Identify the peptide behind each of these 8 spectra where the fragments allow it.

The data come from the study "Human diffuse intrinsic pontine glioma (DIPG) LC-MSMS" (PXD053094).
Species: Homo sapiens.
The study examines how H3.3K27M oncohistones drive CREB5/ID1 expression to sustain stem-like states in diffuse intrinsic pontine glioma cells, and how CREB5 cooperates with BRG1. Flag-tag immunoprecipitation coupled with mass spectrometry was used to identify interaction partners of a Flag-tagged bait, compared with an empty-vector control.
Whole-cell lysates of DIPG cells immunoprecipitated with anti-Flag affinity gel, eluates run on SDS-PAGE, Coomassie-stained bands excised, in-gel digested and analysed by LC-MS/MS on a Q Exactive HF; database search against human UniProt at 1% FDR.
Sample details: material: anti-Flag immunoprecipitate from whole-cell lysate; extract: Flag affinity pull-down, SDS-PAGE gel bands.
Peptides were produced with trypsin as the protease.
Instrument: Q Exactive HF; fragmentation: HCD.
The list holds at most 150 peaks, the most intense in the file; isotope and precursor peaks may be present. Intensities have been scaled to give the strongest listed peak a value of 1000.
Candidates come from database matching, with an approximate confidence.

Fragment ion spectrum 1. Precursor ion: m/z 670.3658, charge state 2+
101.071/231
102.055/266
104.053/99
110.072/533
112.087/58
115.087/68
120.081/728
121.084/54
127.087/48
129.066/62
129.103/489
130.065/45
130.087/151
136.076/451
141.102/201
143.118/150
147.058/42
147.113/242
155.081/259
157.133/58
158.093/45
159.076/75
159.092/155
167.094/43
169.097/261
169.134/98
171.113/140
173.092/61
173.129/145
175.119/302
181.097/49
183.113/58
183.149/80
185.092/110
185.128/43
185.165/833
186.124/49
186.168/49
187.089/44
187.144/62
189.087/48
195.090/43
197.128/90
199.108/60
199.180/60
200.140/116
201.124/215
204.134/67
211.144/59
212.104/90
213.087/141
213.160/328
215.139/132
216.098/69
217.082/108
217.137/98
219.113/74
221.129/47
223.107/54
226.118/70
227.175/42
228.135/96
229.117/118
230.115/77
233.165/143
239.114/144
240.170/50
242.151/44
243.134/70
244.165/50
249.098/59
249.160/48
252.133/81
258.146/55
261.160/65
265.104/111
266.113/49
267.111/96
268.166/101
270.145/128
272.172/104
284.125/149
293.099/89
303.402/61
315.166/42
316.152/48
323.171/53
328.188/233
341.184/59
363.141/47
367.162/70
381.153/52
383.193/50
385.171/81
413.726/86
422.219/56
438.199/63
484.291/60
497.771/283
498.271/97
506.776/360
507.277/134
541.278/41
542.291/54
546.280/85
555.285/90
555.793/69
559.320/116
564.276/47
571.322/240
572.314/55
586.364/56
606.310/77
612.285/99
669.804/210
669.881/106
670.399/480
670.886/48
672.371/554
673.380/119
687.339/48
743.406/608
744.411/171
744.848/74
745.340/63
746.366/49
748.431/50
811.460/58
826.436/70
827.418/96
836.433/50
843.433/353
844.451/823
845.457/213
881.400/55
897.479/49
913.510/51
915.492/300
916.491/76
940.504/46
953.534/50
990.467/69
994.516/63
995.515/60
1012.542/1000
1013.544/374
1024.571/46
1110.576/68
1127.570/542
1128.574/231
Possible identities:
#1 VIDPATATSVD(-h2o)LR | likely
#2 VIDPATATS(-h2o)VDLR | long shot
The peaks do not settle the modification site.
Observed mass: 1338.717 Da
Peak labels (best match): 175.119 (y1) | 484.291 (y4) | 571.322 (y5) | 672.371 (y6) | 743.406 (y7) | 844.451 (y8) | 915.492 (y9) | 1012.542 (y10) | 506.776 (y10++) | 1127.570 (y11) | 213.160 (b2) | 328.188 (b3) | 158.093 (y1-NH3) | 826.436 (y8-H2O) | 413.726 (y8-H2O++) | 897.479 (y9-H2O) | 497.771 (y10-H2O++) | 555.285 (y11-H2O++) | 185.165 (a2) | 141.102 (PA-CO internal) | 155.081 (AT-H2O internal) | 169.097 (PA internal) | 173.092 (AT internal) | 185.092 (DP-CO internal) | 189.087 (TS internal) | 201.124 (ID-CO internal) | 213.087 (DP internal) | 229.117 (ID internal) | 252.133 (PAT-H2O internal) | 270.145 (PAT internal) | 284.125 (DPA internal) | 341.184 (PATA internal) | 385.171 (DPAT internal) | 112.087 (imm R-NH3) | 186.168 (a2 isotope) | 498.271 (y10-H2O++ isotope) | 507.277 (y10++ isotope) | 673.380 (y6 isotope) | 744.411 (y7 isotope) | 845.457 (y8 isotope) | 916.491 (y9 isotope) | 1013.544 (y10 isotope) | 1128.574 (y11 isotope)

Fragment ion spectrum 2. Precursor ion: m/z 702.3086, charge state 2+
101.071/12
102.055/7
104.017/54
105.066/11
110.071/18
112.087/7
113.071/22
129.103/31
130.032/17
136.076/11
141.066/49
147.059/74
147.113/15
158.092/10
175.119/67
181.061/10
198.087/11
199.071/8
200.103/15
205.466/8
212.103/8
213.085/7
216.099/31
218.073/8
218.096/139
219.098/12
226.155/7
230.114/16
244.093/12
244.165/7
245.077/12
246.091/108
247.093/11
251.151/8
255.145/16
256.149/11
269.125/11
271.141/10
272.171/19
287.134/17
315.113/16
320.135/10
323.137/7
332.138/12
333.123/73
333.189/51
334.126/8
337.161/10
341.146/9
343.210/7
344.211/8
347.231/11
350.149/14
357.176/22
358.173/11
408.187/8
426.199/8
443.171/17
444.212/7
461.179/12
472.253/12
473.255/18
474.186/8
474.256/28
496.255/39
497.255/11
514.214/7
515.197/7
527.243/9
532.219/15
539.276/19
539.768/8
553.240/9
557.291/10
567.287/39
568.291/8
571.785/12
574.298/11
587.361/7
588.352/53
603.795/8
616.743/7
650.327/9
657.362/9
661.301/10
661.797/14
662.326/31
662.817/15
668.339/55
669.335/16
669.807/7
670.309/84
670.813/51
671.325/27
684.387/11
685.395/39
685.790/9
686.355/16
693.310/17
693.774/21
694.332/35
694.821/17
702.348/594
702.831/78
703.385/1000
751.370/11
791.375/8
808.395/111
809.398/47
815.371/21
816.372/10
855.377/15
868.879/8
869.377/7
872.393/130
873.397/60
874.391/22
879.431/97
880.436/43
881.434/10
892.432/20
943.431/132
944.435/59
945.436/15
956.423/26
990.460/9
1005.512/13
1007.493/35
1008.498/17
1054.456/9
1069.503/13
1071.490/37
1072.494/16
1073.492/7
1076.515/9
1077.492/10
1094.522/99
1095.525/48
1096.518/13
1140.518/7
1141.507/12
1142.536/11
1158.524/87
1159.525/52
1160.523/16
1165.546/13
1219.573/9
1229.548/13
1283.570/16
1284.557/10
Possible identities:
#1 C(pam)ASQAGM(ox)TAYGTR | very likely
Monoisotopic mass: 1402.5969 Da
Observed mass: 1402.603 Da
Residues whose order the peaks leave open: G11-T12
Peak labels: 175.119 (y1) | 333.189 (y3) | 496.255 (y4) | 567.287 (y5) | 668.339 (y6) | 815.371 (y7) | 408.187 (y7++) | 872.393 (y8) | 943.431 (y9) | 1071.490 (y10) | 1158.524 (y11) | 1229.548 (y12) | 246.091 (b2) | 333.123 (b3) | 461.179 (b4) | 532.219 (b5) | 158.092 (y1-NH3) | 650.327 (y6-H2O) | 751.370 (y7-CH4SO) | 808.395 (y8-CH4SO) | 879.431 (y9-CH4SO) | 1007.493 (y10-CH4SO) | 1054.456 (y10-NH3) | 527.243 (y10-H2O++) | 1094.522 (y11-CH4SO) | 1140.518 (y11-H2O) | 315.113 (b3-H2O) | 443.171 (b4-H2O) | 514.214 (b5-H2O) | 515.197 (b5-NH3) | 147.059 (a1) | 218.096 (a2) | 670.309 (prec-CH4SO++) | 198.087 (SQ-H2O internal) | 200.103 (QA internal) | 216.099 (SQ internal) | 269.125 (ASQ-H2O internal) | 287.134 (ASQ internal) | 358.173 (ASQA internal) | 101.071 (imm Q) | 112.087 (imm R-NH3) | 136.076 (imm Y) | 219.098 (a2 isotope) | 247.093 (b2 isotope) | 334.126 (b3 isotope) | 497.255 (y4 isotope) | 568.291 (y5 isotope) | 670.813 (prec-CH4SO++ isotope) | 809.398 (y8-CH4SO isotope) | 816.372 (y7 isotope) | 873.397 (y8 isotope) | 880.436 (y9-CH4SO isotope) | 881.434 (y9-CH4SO 2nd isotope) | 944.435 (y9 isotope) | 945.436 (y9 2nd isotope) | 1008.498 (y10-CH4SO isotope) | 1072.494 (y10 isotope) | 1073.492 (y10 2nd isotope) | 1095.525 (y11-CH4SO isotope) | 1096.518 (y11-CH4SO 2nd isotope) | 1159.525 (y11 isotope) | 1160.523 (y11 2nd isotope)

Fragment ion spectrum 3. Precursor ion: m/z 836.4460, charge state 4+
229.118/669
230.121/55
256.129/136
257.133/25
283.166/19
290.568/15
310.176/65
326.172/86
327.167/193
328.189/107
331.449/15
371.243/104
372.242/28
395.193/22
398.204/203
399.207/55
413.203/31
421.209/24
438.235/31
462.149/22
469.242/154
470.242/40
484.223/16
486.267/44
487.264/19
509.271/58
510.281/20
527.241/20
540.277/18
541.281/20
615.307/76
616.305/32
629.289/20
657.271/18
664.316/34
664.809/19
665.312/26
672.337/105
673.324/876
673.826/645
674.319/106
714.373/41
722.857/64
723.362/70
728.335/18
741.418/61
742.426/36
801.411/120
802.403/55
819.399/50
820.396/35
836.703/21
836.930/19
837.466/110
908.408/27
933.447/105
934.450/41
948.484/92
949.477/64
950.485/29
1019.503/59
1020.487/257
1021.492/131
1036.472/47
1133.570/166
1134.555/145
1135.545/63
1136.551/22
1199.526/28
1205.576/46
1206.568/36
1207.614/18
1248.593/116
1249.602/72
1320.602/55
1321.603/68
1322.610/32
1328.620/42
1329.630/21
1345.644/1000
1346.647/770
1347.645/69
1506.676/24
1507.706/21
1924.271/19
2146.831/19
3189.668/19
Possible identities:
#1 VSKIYPLPHMYVIKDLVPDLSNFYAQYK as its M+1 isotope | very likely
Monoisotopic mass: 3340.7570 Da
Observed mass: 3341.755 Da (M+1 peak)
Residues whose order the peaks leave open: V1-L16, Y27-K28
Peak labels: 310.176 (y2) | 438.235 (y3) | 509.271 (y4) | 672.337 (y5) | 819.399 (y6) | 933.447 (y7) | 1020.487 (y8) | 1133.570 (y9) | 1248.593 (y10) | 1345.644 (y11) | 673.324 (y11++) | 722.857 (y12++) | 421.209 (y3-NH3) | 1328.620 (y11-NH3) | 664.316 (y11-H2O++) | 664.809 (y11-NH3++) | 229.118 (DL internal) | 326.172 (PDL internal) | 328.189 (DLV internal) | 413.203 (PDLS internal) | 674.319 (PDLSNF internal) | 230.121 (DL internal isotope) | 665.312 (y11-NH3++ isotope) | 673.826 (y11++ isotope) | 723.362 (y12++ isotope) | 820.396 (y6 isotope) | 934.450 (y7 isotope) | 1021.492 (y8 isotope) | 1249.602 (y10 isotope) | 1329.630 (y11-NH3 isotope) | 1346.647 (y11 isotope) | 1347.645 (y11 2nd isotope)

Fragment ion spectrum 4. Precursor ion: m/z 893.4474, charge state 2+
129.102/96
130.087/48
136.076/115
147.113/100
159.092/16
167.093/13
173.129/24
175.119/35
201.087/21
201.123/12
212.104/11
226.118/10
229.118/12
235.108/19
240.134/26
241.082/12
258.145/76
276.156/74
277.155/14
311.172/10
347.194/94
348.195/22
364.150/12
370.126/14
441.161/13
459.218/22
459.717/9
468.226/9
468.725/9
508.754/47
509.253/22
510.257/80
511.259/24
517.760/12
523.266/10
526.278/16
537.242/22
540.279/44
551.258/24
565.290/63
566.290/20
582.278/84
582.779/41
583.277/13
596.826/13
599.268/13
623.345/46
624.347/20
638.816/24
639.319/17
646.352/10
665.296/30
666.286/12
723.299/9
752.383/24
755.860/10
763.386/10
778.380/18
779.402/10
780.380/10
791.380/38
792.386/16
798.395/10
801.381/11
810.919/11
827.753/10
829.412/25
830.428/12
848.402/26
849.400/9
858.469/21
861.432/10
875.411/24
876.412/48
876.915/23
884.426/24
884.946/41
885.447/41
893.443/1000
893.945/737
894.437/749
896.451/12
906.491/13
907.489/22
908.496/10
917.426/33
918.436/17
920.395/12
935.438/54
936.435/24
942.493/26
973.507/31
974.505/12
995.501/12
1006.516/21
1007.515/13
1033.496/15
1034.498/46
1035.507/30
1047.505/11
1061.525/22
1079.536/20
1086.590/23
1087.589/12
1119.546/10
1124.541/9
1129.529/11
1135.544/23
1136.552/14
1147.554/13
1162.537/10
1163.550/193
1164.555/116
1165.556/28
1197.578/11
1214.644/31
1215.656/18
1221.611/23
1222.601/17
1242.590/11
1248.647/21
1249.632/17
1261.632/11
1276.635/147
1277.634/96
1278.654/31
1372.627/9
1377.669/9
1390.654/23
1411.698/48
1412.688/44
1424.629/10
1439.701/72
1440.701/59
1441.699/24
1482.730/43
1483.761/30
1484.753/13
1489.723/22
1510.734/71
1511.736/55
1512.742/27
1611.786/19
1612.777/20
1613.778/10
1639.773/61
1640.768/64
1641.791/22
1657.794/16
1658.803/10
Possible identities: none found
Observed mass: 1784.880 Da

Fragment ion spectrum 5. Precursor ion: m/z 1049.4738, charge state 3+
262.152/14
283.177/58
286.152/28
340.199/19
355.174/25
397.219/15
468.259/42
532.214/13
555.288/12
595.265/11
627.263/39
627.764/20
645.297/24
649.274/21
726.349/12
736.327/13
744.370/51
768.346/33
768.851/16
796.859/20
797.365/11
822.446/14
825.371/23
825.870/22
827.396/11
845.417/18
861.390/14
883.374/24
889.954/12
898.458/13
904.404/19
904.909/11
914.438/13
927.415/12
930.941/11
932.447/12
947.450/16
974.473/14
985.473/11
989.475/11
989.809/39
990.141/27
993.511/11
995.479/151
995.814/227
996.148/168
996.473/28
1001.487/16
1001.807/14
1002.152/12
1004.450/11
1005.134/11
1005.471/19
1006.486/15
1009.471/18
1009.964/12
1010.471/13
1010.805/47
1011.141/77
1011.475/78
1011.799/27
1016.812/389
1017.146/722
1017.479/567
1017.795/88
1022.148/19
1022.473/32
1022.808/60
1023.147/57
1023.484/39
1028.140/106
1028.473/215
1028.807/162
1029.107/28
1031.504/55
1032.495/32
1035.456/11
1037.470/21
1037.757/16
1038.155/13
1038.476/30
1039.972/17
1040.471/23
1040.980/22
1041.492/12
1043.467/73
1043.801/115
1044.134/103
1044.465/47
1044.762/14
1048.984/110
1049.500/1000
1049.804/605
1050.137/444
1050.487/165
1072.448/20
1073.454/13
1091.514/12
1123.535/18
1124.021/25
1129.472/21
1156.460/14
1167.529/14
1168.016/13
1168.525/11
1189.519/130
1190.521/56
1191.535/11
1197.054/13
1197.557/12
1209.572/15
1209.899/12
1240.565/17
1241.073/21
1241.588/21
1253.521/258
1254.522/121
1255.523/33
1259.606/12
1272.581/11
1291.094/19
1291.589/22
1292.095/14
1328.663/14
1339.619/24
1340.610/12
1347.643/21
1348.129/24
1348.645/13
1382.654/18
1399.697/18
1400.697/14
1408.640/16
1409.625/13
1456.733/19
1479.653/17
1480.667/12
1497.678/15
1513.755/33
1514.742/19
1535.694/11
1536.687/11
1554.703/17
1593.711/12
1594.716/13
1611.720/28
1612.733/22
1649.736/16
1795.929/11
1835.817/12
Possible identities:
#1 RES(ph)LTSFGNGPLSAGGPGKPGGGGGGSGSSSM(ox)SR | very likely
#2 RES(ph)LTSFGNGPLSAGGPGKP(ox)GGGGGGSGSSSMSR | long shot
The peaks do not settle the modification site.
Monoisotopic mass: 3145.3884 Da
Observed mass: 3145.400 Da
Residues whose order the peaks leave open: R1-E2, F7-N9, P11-L12, S13-A14, P17-K19, G21-M32, S33-R34
Peak labels (best match): 262.152 (y2) | 1156.460 (y14) | 1253.521 (y15) | 627.263 (y15++) | 1535.694 (y18) | 768.346 (y18++) | 796.859 (y19++) | 1649.736 (y20) | 825.371 (y20++) | 904.404 (y22++) | 1009.471 (y24++) | 1197.054 (y28++) | 1240.565 (y29++) | 1291.094 (y30++) | 1347.643 (y31++) | 286.152 (b2) | 1072.448 (b9) | 1129.472 (b10) | 1339.619 (b12) | 1497.678 (b14) | 1554.703 (b15) | 1611.720 (b16) | 947.450 (b19++) | 1035.456 (y13-CH4SO) | 1189.519 (y15-CH4SO) | 595.265 (y15-CH4SO++) | 355.174 (b3-H3PO4) | 468.259 (b4-H3PO4) | 649.274 (b5-H2O) | 883.374 (b7-H2O) | 974.473 (b9-H3PO4) | 1031.504 (b10-H3PO4) | 1328.663 (b13-H3PO4) | 1408.640 (b13-H2O) | 1409.625 (b13-NH3) | 1399.697 (b14-H3PO4) | 1456.733 (b15-H3PO4) | 1513.755 (b16-H3PO4) | 1593.711 (b16-H2O) | 1795.929 (b19-H3PO4) | 898.458 (b19-H3PO4++) | 1016.812 (prec-H3PO4+++) | 1028.140 (prec-CH4SO+++) | 1043.467 (prec-H2O+++) | 283.177 (PGK internal) | 340.199 (GPGK internal) | 627.764 (y15++ isotope) | 768.851 (y18++ isotope) | 797.365 (y19++ isotope) | 825.870 (y20++ isotope) | 904.909 (y22++ isotope) | 1017.146 (prec-H3PO4+++ isotope) | 1017.479 (prec-H3PO4+++ 2nd isotope) | 1028.473 (prec-CH4SO+++ isotope) | 1028.807 (prec-CH4SO+++ 2nd isotope) | 1043.801 (prec-H2O+++ isotope) | 1044.134 (prec-H2O+++ 2nd isotope) | 1044.465 (prec-H2O+++ 3rd isotope) | 1073.454 (b9 isotope) | 1190.521 (y15-CH4SO isotope) | 1191.535 (y15-CH4SO 2nd isotope) | 1197.557 (y28++ isotope) | 1241.073 (y29++ isotope) | 1254.522 (y15 isotope) | 1255.523 (y15 2nd isotope) | 1291.589 (y30++ isotope) | 1292.095 (y30++ 2nd isotope) | 1400.697 (b14-H3PO4 isotope) | 1536.687 (y18 isotope) | 1594.716 (b16-H2O isotope) | 1612.733 (b16 isotope)

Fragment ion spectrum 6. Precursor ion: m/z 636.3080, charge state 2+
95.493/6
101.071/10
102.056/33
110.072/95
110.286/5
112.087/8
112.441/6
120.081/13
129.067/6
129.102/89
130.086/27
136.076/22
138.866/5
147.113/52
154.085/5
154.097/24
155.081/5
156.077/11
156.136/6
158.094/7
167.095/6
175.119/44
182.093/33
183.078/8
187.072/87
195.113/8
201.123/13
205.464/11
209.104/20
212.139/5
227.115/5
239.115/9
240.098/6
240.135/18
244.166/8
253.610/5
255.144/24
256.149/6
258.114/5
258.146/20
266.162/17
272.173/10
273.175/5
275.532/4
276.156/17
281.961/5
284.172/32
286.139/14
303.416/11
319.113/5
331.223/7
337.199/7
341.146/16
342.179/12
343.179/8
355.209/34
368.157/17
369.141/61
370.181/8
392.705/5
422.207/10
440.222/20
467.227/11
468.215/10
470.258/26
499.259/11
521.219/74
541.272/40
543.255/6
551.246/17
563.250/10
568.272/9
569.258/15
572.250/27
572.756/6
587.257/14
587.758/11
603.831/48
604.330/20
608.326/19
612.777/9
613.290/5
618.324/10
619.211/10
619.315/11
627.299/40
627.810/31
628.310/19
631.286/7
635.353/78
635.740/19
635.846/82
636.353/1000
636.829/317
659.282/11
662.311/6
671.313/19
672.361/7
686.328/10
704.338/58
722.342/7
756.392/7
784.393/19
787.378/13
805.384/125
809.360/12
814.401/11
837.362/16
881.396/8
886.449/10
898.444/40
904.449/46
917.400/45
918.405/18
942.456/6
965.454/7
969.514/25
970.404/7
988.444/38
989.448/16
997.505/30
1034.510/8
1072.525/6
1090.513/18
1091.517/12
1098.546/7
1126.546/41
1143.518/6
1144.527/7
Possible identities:
#1 QAGE(-h2o)VTYADAHK | very likely
Monoisotopic mass: 1270.5942 Da
Observed mass: 1270.601 Da
Residues whose order the peaks leave open: Q1-E4, A8-D9
Peak labels: 147.113 (y1) | 284.172 (y2) | 355.209 (y3) | 541.272 (y5) | 704.338 (y6) | 805.384 (y7) | 904.449 (y8) | 368.157 (b4) | 467.227 (b5) | 568.272 (b6) | 917.400 (b9) | 988.444 (b10) | 563.250 (b11++) | 129.102 (y1-H2O) | 130.086 (y1-NH3) | 266.162 (y2-H2O) | 337.199 (y3-H2O) | 686.328 (y6-H2O) | 787.378 (y7-H2O) | 886.449 (y8-H2O) | 182.093 (b2-H2O) | 183.078 (b2-NH3) | 239.115 (b3-H2O) | 240.098 (b3-NH3) | 551.246 (b6-NH3) | 101.071 (a1) | 627.299 (prec-H2O++) | 110.072 (imm H) | 136.076 (imm Y) | 918.405 (b9 isotope) | 989.448 (b10 isotope)

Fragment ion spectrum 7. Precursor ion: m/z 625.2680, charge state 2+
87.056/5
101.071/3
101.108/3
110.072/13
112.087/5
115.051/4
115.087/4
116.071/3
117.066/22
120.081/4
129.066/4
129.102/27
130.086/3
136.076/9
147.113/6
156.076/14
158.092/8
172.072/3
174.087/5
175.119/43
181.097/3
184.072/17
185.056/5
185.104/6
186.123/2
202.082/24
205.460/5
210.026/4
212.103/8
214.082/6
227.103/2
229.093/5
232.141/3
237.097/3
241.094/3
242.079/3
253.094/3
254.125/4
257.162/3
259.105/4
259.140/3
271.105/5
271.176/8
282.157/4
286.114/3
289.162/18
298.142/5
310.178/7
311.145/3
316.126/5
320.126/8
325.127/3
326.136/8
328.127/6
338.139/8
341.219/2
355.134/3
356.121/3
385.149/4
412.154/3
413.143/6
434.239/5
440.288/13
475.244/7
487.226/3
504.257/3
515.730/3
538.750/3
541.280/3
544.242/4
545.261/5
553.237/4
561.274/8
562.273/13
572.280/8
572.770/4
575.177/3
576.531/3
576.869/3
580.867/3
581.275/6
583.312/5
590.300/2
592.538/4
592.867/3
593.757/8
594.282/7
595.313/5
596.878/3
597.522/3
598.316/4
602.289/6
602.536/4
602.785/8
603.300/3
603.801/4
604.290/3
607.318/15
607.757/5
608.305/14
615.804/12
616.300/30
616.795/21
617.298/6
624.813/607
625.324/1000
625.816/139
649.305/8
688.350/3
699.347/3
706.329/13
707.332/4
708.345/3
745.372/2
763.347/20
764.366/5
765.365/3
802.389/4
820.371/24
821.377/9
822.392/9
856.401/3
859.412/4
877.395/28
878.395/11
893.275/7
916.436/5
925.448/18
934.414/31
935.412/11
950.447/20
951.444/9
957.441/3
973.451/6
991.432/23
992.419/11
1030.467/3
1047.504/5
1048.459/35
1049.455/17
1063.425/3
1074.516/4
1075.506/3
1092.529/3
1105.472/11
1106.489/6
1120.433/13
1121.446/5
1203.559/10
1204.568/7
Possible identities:
#1 (cam)-SGGGGGGGGSSWGGR | very likely
Monoisotopic mass: 1248.5232 Da
Observed mass: 1248.521 Da
Residues whose order the peaks leave open: none
Peak labels: 175.119 (y1) | 232.141 (y2) | 289.162 (y3) | 475.244 (y4) | 562.273 (y5) | 649.305 (y6) | 706.329 (y7) | 763.347 (y8) | 820.371 (y9) | 877.395 (y10) | 934.414 (y11) | 991.432 (y12) | 1048.459 (y13) | 1105.472 (y14) | 553.237 (y14++) | 202.082 (b2) | 259.105 (b3) | 316.126 (b4) | 158.092 (y1-NH3) | 515.730 (y13-H2O++) | 544.242 (y14-H2O++) | 184.072 (b2-H2O) | 241.094 (b3-H2O) | 355.134 (b5-H2O) | 412.154 (b6-H2O) | 117.066 (a1) | 174.087 (a2) | 87.056 (GG-CO internal) | 115.051 (GG internal) | 172.072 (GGG internal) | 229.093 (GGGG internal) | 112.087 (imm R-NH3) | 707.332 (y7 isotope) | 821.377 (y9 isotope) | 878.395 (y10 isotope) | 935.412 (y11 isotope) | 1049.455 (y13 isotope)

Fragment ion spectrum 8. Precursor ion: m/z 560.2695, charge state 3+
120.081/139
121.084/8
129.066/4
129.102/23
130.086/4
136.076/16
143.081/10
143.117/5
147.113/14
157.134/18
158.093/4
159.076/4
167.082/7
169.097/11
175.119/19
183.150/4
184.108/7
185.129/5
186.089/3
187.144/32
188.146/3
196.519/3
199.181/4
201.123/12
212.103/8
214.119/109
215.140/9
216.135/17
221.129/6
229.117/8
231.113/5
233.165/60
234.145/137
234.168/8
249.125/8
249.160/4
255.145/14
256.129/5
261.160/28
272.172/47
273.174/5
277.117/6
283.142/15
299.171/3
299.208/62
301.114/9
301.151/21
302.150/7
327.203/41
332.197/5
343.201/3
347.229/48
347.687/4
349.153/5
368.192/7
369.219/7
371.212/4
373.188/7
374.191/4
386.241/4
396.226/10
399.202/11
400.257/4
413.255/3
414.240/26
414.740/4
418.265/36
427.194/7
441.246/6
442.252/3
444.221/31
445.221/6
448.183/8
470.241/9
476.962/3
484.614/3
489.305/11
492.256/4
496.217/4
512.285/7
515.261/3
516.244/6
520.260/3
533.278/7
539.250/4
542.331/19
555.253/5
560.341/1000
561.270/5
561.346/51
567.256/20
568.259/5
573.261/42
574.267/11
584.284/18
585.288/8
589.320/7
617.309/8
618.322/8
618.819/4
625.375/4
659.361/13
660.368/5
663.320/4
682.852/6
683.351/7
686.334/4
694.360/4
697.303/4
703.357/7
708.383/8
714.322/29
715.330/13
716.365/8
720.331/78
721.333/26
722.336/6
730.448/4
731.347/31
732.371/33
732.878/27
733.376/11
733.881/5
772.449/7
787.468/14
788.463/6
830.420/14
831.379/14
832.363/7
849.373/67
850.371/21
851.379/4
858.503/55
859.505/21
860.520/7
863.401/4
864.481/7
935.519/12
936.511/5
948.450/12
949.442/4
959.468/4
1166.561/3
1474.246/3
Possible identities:
#1 NPPGFAFVEFED(cam)PR | likely
Observed mass: 1677.787 Da
Peak labels: 175.119 (y1) | 272.172 (y2) | 444.221 (y3) | 573.261 (y4) | 720.331 (y5) | 849.373 (y6) | 948.450 (y7) | 1166.561 (y9) | 212.103 (b2) | 584.284 (b6) | 731.347 (b7) | 830.420 (b8) | 959.468 (b9) | 158.093 (y1-NH3) | 255.145 (y2-NH3) | 427.194 (y3-NH3) | 555.253 (y4-H2O) | 539.250 (y8-H2O++) | 349.153 (b4-NH3) | 496.217 (b5-NH3) | 567.256 (b6-NH3) | 714.322 (b7-NH3) | 184.108 (a2) | 703.357 (a7) | 302.150 (PGF internal) | 373.188 (PGFA internal) | 399.202 (PPGF internal) | 470.241 (PPGFA internal) | 520.260 (PGFAF internal) | 617.309 (PPGFAF internal) | 120.081 (imm F) | 121.084 (imm F isotope) | 273.174 (y2 isotope) | 374.191 (PGFA internal isotope) | 445.221 (y3 isotope) | 568.259 (b6-NH3 isotope) | 574.267 (y4 isotope) | 585.288 (b6 isotope) | 715.330 (b7-NH3 isotope) | 721.333 (y5 isotope) | 722.336 (y5 2nd isotope) | 850.371 (y6 isotope) | 851.379 (y6 2nd isotope)